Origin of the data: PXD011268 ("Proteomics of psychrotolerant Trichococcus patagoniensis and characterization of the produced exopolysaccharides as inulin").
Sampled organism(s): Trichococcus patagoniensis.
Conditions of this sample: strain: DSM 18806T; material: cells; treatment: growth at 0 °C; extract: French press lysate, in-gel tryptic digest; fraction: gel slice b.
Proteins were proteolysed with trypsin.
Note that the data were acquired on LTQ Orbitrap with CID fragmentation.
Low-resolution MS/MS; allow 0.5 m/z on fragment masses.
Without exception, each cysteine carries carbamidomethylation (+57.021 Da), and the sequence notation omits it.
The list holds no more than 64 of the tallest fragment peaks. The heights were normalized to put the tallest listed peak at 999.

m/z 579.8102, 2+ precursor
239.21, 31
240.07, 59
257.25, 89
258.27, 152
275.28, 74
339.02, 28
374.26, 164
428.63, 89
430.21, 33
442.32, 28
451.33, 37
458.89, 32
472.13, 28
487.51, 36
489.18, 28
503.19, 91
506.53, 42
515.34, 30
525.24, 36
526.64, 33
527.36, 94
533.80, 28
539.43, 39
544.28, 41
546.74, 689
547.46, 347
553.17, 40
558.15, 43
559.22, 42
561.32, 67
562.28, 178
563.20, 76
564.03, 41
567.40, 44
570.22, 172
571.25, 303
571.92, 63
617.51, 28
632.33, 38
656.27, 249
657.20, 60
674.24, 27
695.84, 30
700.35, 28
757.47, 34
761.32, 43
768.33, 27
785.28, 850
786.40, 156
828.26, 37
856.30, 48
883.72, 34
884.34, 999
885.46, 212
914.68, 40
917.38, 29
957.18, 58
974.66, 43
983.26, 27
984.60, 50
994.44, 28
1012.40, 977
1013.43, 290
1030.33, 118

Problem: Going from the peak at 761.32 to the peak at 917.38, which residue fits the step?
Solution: Delta = 156.06; match: arginine (R) (residue mass 156.10).

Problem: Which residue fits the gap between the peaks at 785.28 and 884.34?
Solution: The match is valine (V): gap 99.06, residue mass 99.07.

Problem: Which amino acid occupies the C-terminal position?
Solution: The residue is lysine (K).

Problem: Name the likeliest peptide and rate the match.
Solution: ALGREEEVQK (very high)

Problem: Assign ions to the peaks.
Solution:
374.26 y(3)
503.19 y(4)
527.36 b(5)
632.33 y(5)
656.27 b(6)
657.20 b(6) isotope
761.32 y(6)
768.33 b(7)-NH3
785.28 b(7)
786.40 b(7) isotope
884.34 b(8)
885.46 b(8) isotope
917.38 y(7)
994.44 b(9)-H2O
1012.40 b(9)
1013.43 b(9) isotope

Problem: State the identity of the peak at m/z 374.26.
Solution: m/z 374.26, ion y(3), the last 3 residues (VQK), charge 1+.

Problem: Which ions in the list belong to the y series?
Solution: y3, y4, y5, y6 and y7.

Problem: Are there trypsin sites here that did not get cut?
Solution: The chain stayed uncut after R4, which makes 1.